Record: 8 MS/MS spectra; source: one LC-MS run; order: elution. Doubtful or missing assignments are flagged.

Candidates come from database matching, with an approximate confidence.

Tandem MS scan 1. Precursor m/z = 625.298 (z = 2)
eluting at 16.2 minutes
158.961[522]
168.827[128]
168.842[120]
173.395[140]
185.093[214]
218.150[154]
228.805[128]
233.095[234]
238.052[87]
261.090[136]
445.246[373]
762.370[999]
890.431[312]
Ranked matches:
  EMVQSEGRDAK (confidence 0.90)
Bond coverage: 4 of 10
Explained peaks: y2 218.150 | a2 233.095 | b2 261.090 | y7 762.370 | y8 890.431

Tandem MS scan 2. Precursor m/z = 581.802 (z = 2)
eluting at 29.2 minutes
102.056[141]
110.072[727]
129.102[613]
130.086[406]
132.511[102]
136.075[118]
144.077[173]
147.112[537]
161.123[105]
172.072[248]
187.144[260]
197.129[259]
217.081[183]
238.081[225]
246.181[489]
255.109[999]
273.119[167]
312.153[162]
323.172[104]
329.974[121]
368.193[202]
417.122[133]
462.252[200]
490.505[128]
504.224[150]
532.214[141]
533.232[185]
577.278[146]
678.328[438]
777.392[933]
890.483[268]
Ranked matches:
  NGTIVTDSEVK (confidence 0.99)
Bond coverage: 8 of 10
Explained peaks: immonium E 102.056 | y1-H2O 129.102 | y1-NH3 130.086 | a2 144.077 | y1 147.112 | b2 172.072 | TD internal 217.081 | y2 246.181 | b3-H2O 255.109 | b3 273.119 | b4-H2O 368.193 | y4 462.252 | y5 577.278 | y6 678.328 | y7 777.392 | y8 890.483

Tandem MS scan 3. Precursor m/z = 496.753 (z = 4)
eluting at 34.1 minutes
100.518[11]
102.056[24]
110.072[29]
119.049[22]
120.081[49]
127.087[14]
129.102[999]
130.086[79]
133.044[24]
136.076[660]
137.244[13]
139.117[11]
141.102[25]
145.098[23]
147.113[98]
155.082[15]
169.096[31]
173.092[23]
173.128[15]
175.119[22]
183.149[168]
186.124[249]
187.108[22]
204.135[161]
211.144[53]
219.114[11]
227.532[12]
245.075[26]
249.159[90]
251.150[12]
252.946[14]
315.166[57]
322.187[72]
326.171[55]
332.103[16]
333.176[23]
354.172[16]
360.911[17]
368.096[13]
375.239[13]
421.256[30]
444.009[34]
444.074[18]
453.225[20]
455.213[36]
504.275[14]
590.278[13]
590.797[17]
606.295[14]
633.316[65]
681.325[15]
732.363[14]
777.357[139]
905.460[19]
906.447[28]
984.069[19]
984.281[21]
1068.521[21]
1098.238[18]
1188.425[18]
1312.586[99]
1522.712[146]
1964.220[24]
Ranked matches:
  IYGKPIDEYKGNC(+57.02)IEGK (confidence 0.99)
Bond coverage: 9 of 16
Explained peaks: immonium E 102.056 | y1-H2O 129.102 | y1-NH3 130.086 | immonium C(cam) 133.044 | immonium Y 136.076 | y1 147.113 | PI-CO internal 183.149 | y2-H2O 186.124 | y2-NH3 187.108 | y2 204.135 | PI internal 211.144 | DE internal 245.075 | a2 249.159 | y3-H2O 315.166 | PID internal 326.171 | GNC(+57.02) internal 332.103 | y3 333.176 | y8++ 453.225 | PIDE internal 455.213 | y10-H2O++ 590.278 | y5 606.295 | y7 777.357 | y8 905.460 | y9 1068.521 | y11 1312.586 | y13 1522.712

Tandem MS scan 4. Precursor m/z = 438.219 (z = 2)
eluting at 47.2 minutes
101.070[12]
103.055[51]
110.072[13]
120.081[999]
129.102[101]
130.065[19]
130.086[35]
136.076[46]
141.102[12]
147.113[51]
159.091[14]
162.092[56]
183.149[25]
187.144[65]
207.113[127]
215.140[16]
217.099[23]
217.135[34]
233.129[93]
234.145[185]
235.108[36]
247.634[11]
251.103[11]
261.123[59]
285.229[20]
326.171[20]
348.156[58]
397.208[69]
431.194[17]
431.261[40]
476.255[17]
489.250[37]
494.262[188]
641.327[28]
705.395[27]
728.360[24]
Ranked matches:
  FSFPYSK (confidence 0.99)
Bond coverage: 6 of 6
Explained peaks: immonium F 120.081 | y1-H2O 129.102 | y1-NH3 130.086 | immonium Y 136.076 | y1 147.113 | a2 207.113 | b2-H2O 217.099 | PY-CO internal 233.129 | y2 234.145 | b2 235.108 | y4++ 247.634 | YS internal 251.103 | PY internal 261.123 | PYS internal 348.156 | y3 397.208 | y4-H2O 476.255 | y4 494.262 | y5 641.327 | y6 728.360

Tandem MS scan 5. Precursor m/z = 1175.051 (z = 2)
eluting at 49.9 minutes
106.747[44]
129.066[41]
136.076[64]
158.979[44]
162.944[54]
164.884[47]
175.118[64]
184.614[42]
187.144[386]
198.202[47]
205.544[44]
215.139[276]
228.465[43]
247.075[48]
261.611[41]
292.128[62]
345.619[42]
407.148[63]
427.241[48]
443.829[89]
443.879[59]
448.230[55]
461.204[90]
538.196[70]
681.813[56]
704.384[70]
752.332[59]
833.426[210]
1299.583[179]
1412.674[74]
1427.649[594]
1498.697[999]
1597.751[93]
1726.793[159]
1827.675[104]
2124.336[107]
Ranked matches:
  TIMDYGAVAGASYTDEQKAAMR (confidence 0.90)
Bond coverage: 10 of 21
Explained peaks: GA internal 129.066 | immonium Y 136.076 | y1 175.118 | a2 187.144 | b2 215.139 | MD internal 247.075 | YGA internal 292.128 | y4 448.230 | b4 461.204 | y6 704.384 | b7 752.332 | y7 833.426 | y11 1299.583 | y13 1427.649 | y14 1498.697 | y15 1597.751

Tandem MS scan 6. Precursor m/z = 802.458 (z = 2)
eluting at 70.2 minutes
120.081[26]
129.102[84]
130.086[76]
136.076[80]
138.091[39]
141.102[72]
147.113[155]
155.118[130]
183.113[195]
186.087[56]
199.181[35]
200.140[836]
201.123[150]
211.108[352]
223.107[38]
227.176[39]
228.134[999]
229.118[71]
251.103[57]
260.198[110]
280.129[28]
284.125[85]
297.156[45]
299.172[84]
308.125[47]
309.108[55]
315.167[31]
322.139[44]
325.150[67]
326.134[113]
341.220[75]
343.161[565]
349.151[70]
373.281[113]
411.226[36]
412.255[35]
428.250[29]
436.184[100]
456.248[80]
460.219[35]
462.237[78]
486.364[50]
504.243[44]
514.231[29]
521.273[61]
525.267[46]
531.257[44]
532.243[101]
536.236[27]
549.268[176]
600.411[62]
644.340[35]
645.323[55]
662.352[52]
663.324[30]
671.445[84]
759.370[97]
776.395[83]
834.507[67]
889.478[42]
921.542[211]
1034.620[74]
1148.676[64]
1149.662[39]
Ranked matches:
  NLDINLSYANIIIK (confidence 0.99)
Bond coverage: 12 of 13
Explained peaks: y1-H2O 129.102 | y1-NH3 130.086 | immonium Y 136.076 | y1 147.113 | LS-H2O internal 183.113 | AN internal 186.087 | II-CO internal 199.181 | a2 200.140 | LS internal 201.123 | b2-NH3 211.108 | SY-CO internal 223.107 | II internal 227.176 | b2 228.134 | LD internal 229.118 | SY internal 251.103 | y2 260.198 | ANI internal 299.172 | a3 315.167 | SYA internal 322.139 | b3-H2O 325.150 | b3-NH3 326.134 | INL internal 341.220 | b3 343.161 | YAN internal 349.151 | y3 373.281 | ANII internal 412.255 | a4 428.250 | SYAN internal 436.184 | b4 456.248 | YANI internal 462.237 | y4 486.364 | y5 600.411 | y6 671.445 | y7 834.507 | y8 921.542 | y9 1034.620 | y10 1148.676

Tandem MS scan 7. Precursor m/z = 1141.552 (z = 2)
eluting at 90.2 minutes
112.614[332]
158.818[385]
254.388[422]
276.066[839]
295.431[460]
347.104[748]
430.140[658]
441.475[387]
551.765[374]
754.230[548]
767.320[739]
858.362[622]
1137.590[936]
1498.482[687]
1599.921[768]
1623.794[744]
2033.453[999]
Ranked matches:
  C(+57.02)DATVIGALEDIC(+57.02)WLYNIR (confidence 0.60)
Explained peaks: b2 276.066 | b3 347.104 | b4-H2O 430.140 | y8 1137.590

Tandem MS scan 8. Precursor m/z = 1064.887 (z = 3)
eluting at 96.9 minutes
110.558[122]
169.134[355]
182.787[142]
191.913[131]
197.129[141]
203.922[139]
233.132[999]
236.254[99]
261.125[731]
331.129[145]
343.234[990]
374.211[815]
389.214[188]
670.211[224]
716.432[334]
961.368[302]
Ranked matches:
  M(+15.99)LLEDYSQDVLMLM(+15.99)LHASALGLPYLPVK (confidence 0.35)
  M(+15.99)LLEDYSQDVLM(+15.99)LMLHASALGLPYLPVK (confidence 0.25)
These differ only in where the modification sits.
Explained peaks for the first candidate: b2-CH4SO 197.129 | a2 233.132 | b2 261.125 | y3 343.234 | b3 374.211 | y6 716.432

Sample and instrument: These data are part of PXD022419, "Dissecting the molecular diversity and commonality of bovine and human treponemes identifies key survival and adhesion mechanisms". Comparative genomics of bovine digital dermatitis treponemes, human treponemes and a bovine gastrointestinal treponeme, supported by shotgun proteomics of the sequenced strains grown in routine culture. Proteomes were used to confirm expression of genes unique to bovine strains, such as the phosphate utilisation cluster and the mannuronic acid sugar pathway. Recorded for this sample: material: cell pellet. Peptides were produced with trypsin as the protease. Run on Q Exactive.